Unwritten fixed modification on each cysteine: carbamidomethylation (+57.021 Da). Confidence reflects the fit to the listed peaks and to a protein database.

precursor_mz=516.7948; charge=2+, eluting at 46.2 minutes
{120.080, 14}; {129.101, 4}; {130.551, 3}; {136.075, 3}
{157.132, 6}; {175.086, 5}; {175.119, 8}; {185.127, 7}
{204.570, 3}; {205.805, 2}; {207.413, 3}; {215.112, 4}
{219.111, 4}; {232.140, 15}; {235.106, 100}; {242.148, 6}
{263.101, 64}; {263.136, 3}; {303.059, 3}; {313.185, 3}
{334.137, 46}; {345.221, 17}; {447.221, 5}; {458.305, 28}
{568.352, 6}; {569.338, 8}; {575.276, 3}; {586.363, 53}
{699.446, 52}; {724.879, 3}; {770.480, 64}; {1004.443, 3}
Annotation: imm F = 120.08; AL-CO internal = 157.13; y1 = 175.12; AL internal = 185.13; y2-NH3 = 215.11; FA internal = 219.11; y2 = 232.14; a2 = 235.11; LQ internal = 242.15; b2 = 263.10; ALQ internal = 313.19; b3 = 334.14; y3 = 345.22; b4 = 447.22; y4 = 458.31; y5-NH3 = 569.34; b5 = 575.28; y5 = 586.36; y6 = 699.45; y7 = 770.48
Assignment: DFALQLLGR
Conf.: very strong
Modified residues: none; Formula: C47H77N13O13; Monoisotopic mass: 1031.5764 Da; Error: -1.3 ppm; Share of listed intensity explained: 93%; Cleavages seen: 7 of 8; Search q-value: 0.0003; Residues the ladder does not order: D1-F2

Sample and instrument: Proteolysis: trypsin. MS/MS on Orbitrap Exploris 480, fragmentation by HCD.